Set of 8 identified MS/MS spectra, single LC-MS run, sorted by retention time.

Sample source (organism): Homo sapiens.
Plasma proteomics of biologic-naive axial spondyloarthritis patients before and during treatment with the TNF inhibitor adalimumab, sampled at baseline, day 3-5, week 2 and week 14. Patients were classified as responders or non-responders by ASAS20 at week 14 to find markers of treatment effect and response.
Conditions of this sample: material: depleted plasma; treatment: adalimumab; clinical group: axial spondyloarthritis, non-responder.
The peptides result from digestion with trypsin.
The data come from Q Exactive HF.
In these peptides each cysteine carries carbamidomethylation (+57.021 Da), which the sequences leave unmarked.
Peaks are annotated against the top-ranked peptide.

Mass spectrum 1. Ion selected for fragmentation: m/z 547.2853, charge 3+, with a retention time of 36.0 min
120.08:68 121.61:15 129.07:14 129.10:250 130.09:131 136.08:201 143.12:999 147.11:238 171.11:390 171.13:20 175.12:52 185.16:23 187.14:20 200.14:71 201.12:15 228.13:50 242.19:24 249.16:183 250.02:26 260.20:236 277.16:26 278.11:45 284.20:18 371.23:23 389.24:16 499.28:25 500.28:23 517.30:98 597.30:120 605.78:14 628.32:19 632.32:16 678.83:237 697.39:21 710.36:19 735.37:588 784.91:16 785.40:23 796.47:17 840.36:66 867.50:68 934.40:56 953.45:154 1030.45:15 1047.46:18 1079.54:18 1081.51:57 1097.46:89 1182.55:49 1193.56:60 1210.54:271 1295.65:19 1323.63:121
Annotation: y1 +K (147.11), y2 +L (260.20), y3 +E (389.24), y4 +Q (517.30), y5 +N[Deamidated] (632.32), y8 +YRQ (1079.54), y9 2+ +N (597.30), y10 2+ +Y (678.83), y11 2+ +L (735.37), y12 2+ +V (784.91), b2 +AV (171.11), b3 +L (284.20), y1-H2O (129.10), y1-NH3 (130.09), y2-H2O (242.19), y3-H2O (371.23), y4-H2O (499.28), y4-NH3 (500.28), a2 (143.12), internal LY-CO (249.16), internal LY (277.16), internal YN (278.11), imm(Y) (136.08), y12 2+ isotope (785.40)
Potential peptides:
1. AVLYNYRQN[Deamidated]QELK (90%)
2. AVLYNYRQ[Deamidated]NQELK (5%)
The fragments leave the site open.
Molecular formula: C73H114N20O23; Explained intensity: 72%; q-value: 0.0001; Species: Homo sapiens; Measured neutral mass: 1638.834 Da; Order taken from the database: Y6-Q8

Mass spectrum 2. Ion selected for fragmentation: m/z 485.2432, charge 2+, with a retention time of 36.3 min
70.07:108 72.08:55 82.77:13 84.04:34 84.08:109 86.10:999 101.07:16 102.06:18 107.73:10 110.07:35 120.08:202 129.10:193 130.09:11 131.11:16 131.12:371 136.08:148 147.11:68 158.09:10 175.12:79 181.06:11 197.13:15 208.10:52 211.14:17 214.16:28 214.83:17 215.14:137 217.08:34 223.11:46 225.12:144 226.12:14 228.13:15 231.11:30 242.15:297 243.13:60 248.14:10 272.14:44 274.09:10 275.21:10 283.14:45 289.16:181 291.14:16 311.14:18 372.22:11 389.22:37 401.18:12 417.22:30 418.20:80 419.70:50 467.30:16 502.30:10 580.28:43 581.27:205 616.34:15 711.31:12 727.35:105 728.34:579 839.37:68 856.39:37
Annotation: y1 +R (175.12), y2 +N (289.16), y3 +Q[Deamidated] (418.20), y4 +Y (581.27), y4 2+ (291.14), y5 +F (728.34), y6 +Q (856.39), b2 +LQ (242.15), b3 +F (389.22), y1-NH3 (158.09), y2-NH3 (272.14), y3-NH3 (401.18), y5-NH3 (711.31), y6-NH3 (839.37), b2-NH3 (225.12), a2 (214.16), internal FY-CO (283.14), internal FY (311.14), imm(Q-NH3) (84.04), imm(L/I) (86.10), imm(Q) (101.07), imm(F) (120.08), imm(Y) (136.08)
Potential peptides:
1. LQFYQ[Deamidated]NR (99%)
Molecular formula: C44H64N12O13; Explained intensity: 65%; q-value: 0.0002; Measured neutral mass: 968.472 Da; Order taken from the database: none

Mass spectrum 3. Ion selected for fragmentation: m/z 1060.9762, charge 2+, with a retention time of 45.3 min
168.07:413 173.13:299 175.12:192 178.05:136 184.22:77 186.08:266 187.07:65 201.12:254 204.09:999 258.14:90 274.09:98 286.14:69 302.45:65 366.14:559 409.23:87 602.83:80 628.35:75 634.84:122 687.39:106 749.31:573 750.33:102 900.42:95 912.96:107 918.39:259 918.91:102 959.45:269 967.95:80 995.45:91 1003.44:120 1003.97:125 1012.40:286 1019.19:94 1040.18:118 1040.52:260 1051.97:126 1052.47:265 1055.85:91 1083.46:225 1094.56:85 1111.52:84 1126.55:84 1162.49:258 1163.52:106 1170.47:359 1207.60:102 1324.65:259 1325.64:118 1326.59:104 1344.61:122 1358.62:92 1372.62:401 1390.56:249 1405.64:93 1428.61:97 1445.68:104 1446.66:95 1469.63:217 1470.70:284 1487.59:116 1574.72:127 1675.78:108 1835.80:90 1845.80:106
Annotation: y6 (749.31), y8 +PL (959.45), y12 (1445.68), y13 +E (1574.72), y14 +T (1675.78), y15 +C (1835.80), y15 2+ (918.39), y16 2+ +V (967.95), y17 2+ +A (1003.44), b2 +DA (187.07), b3 +V (286.14), b10 (1162.49), b12 +PL (1372.62), b16 (1845.80), a3 (258.14), p-H2O 2+ (1051.97), p-NH3 2+ (1052.47)
Potential peptides:
1. DAVCTESGWRPLPSCEEK (99%)
Molecular formula: C88H137N25O32S2; Explained intensity: 28%; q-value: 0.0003; Species: Homo sapiens; Measured neutral mass: 2119.938 Da; Peptide ends: one end was not made by the enzyme; Order taken from the database: S7-R10, P11-L12, P13-E16, E17-K18

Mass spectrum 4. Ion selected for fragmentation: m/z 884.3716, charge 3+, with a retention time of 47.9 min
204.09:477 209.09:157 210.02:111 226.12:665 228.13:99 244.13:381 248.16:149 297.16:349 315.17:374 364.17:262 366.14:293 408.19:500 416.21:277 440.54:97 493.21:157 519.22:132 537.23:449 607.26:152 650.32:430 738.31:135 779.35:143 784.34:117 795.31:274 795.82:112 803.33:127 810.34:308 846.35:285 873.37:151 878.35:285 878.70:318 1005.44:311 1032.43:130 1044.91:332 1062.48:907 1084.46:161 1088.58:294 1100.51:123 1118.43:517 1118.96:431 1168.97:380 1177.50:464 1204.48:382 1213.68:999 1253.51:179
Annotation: y2 +TK (248.16), y3 +C (408.19), y4 +E (537.23), y5 +I (650.32), y6 +E (779.35), y8 +PE (1005.44), y9 +G (1062.48), y14 2+ (810.34), y18 2+ (1044.91), y19 2+ +F (1118.43), y20 2+ +T (1168.97), y21 2+ +A (1204.48), y21 3+ (803.33), b2 +DK (244.13), b3 +A (315.17), b4 +T (416.21), b9 (1032.43), b14 2+ (795.31), y4-H2O (519.22), b2-H2O (226.12), b3-H2O (297.16), p-H2O 3+ (878.35), p-NH3 3+ (878.70)
Potential peptides:
1. DKATFGCHDGYSLDGPEEIECTK with a sodium ion in place of a proton (+21.982 Da); the site is not settled (90%)
Species: Homo sapiens; Measured neutral mass: 2650.093 Da

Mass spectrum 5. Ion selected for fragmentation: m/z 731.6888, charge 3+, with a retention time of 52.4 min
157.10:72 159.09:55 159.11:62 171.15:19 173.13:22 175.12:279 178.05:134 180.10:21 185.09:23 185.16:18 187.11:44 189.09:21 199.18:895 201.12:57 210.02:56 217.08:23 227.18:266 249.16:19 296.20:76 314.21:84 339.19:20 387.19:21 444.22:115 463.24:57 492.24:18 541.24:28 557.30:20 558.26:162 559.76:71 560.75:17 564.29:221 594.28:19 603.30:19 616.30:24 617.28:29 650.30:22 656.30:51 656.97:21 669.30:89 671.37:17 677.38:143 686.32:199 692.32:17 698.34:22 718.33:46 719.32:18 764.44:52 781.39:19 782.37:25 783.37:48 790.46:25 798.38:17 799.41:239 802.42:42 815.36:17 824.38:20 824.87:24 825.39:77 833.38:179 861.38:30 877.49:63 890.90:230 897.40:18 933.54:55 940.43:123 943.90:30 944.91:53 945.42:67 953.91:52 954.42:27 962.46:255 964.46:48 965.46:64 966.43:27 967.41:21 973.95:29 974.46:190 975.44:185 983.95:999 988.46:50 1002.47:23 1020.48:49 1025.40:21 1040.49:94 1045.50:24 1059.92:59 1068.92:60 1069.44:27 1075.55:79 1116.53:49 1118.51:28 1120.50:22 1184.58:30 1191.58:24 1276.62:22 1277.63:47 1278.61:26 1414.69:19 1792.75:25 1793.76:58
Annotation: y1 +R (175.12), y3 +PD (387.19), y4 +G (444.22), y5 +N (558.26), y6 +Q (686.32), y7 +L (799.41), y8 +Y (962.46), y9 +I (1075.55), y11 +SN (1276.62), y14 2+ +TE[Cation:Na]H (833.38), y15 2+ +D (890.90), y16 2+ +V (940.43), y17 2+ +S (983.95), y17 3+ (656.30), y18 2+ +I (1040.49), b2 +LI (227.18), b3 +S (314.21), b10 (1118.51), b10 2+ (559.76), b11 2+ +I (616.30), y5-NH3 (541.24), y6-NH3 (669.30), y7-H2O (781.39), y7-NH3 (782.37), y12-H2O 2+ (698.34), y14-H2O 2+ (824.38), y14-NH3 2+ (824.87), y17-NH3 2+ (975.44), b3-H2O (296.20), a2 (199.18), internal SV-CO (159.11), internal IS-CO (173.13), internal SV (187.11), internal DT-CO (189.09), internal IS (201.12), internal DT (217.08)
Potential peptides:
1. LISVDTEHSNIYLQNGPDR + a sodium ion in place of a proton (+21.982 Da) (site open) (90%)
Species: Homo sapiens; Measured neutral mass: 2192.045 Da

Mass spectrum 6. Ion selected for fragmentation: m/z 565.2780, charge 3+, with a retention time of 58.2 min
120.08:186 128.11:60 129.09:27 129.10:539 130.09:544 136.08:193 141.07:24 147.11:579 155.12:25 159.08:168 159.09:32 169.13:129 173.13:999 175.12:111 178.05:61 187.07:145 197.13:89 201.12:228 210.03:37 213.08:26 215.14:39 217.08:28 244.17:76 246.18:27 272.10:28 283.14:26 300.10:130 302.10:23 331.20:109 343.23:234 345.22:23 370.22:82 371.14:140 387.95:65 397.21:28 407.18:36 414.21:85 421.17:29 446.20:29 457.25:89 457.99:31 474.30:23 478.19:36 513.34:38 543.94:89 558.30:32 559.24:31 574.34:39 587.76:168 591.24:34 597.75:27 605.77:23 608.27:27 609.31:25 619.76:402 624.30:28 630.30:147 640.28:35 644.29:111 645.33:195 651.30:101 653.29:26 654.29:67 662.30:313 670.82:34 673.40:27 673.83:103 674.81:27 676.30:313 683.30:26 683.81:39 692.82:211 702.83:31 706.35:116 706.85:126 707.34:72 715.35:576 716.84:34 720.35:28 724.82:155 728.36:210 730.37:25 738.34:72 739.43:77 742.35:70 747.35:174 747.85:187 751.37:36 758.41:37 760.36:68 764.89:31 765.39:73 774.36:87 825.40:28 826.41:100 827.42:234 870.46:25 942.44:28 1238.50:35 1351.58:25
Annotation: y1 +K (147.11), y2 +V (246.18), y3 +P (343.23), y5 +GI (513.34), y7 +PE (739.43), y7 2+ (370.22), y11 2+ (624.30), y12 2+ +V (673.83), y13 2+ +M[Oxidation] (747.35), b2 +TV (201.12), b11 (1238.50), b12 +I (1351.58), y1-H2O (129.10), y1-NH3 (130.09), y13-CH4SO 2+ (715.35), y13-H2O 2+ (738.34), a2 (173.13), p-CH4SO 3+ (543.94), y13 2+ isotope (747.85)
Potential peptides:
1. TVM[Oxidation]VNIENPEGIPVK and a potassium ion in place of a proton (+37.956 Da), position not fixed by the fragments (90%)
Species: Homo sapiens; Measured neutral mass: 1692.812 Da

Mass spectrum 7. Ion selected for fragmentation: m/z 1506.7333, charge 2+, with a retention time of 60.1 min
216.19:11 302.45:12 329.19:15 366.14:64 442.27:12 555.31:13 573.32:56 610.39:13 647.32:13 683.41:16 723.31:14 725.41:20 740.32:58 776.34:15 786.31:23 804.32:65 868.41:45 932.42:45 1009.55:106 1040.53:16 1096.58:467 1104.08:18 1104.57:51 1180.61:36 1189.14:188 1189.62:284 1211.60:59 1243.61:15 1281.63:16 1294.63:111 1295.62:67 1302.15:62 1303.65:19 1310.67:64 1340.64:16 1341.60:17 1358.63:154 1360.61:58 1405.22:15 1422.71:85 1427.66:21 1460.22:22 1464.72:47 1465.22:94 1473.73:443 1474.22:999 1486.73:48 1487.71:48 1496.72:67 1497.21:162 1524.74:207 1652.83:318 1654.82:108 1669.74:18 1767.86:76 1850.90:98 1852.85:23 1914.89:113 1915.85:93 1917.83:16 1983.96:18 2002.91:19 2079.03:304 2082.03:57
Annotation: y3 +GPR (329.19), y4 +L (442.27), y5 +M (573.32), y9 (1009.55), y10 +S (1096.58), y11 +D (1211.60), y12 +E (1340.64), y14 +PS (1524.74), y15 +K (1652.83), y16 +D (1767.86), y19 +PTI (2079.03), y20 2+ +K (1104.08), y22 2+ +GL (1189.14), y24 2+ +QD (1310.67), b8 (804.32), b9 +K (932.42), b12 +PTI (1243.61), b13 +D (1358.63), b14 +K (1486.73), b18 (1914.89), y22-NH3 2+ (1180.61), y24-NH3 2+ (1302.15), b8-CH4SO (740.32), b8-H2O (786.31), b9-CH4SO (868.41), b13-CH4SO (1294.63), b13-NH3 (1341.60), p-CH4SO 2+ (1473.73), p-H2O 2+ (1496.72), p-NH3 2+ (1497.21), internal PTIDK (555.31), y20 2+ isotope (1104.57), p-CH4SO 2+ isotope (1474.22)
Potential peptides:
1. GM[Oxidation]ADQDGLKPTIDKPSEDSPPLEMLGPR via the M+2 peak (99%)
Molecular formula: C127H208N34O46S2; Explained intensity: 76%; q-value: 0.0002; Species: Homo sapiens; Measured neutral mass: 3011.452 Da (M+2 peak); Order taken from the database: G1-D4, Q5-D6, G7-L8, P10-I12, P15-S16, P20-E23, G26-R28

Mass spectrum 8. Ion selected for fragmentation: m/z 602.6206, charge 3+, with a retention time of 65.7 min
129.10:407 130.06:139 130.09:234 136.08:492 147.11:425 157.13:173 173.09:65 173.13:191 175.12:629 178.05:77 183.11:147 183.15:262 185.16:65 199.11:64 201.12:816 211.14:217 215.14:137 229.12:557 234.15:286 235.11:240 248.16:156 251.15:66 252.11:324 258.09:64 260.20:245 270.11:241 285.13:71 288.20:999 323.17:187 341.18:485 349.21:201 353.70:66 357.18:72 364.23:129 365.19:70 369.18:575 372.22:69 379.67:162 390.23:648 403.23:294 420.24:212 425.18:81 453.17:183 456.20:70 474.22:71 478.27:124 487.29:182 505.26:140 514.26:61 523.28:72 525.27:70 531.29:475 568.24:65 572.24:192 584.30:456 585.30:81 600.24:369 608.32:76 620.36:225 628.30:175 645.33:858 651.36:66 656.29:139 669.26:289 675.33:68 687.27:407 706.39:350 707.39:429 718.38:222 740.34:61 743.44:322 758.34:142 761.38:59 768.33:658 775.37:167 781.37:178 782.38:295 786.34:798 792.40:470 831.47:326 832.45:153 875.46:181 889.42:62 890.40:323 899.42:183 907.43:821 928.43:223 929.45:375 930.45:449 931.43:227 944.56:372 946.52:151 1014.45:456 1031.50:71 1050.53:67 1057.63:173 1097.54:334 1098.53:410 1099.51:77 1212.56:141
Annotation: y1 +R (175.12), y2 +I (288.20), y3 +N[Deamidated] (403.23), y4 +Q (531.29), y5 +N (645.33), y5 2+ (323.17), y6 +F (792.40), y7 +D (907.43), b4 (453.17), b5 +F (600.24), b6 +S (687.27), b7 +V (786.34), b8 +I (899.42), b9 +D (1014.45), y4-NH3 (514.26), y5-NH3 (628.30), y6-NH3 (775.37), y7-H2O (889.42), y7-NH3 (890.40), b6-H2O (669.26), b7-H2O (768.33), a2 (173.09), a4 (425.18), a7 (758.34), internal QN[Deamidated]I (357.18)
Potential peptides:
1. AEDHFSVIDFNQN[Deamidated]IR (98%)
Molecular formula: C79H116N22O27; Explained intensity: 36%; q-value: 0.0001; Species: Homo sapiens; Measured neutral mass: 1804.840 Da; Order taken from the database: A1-H4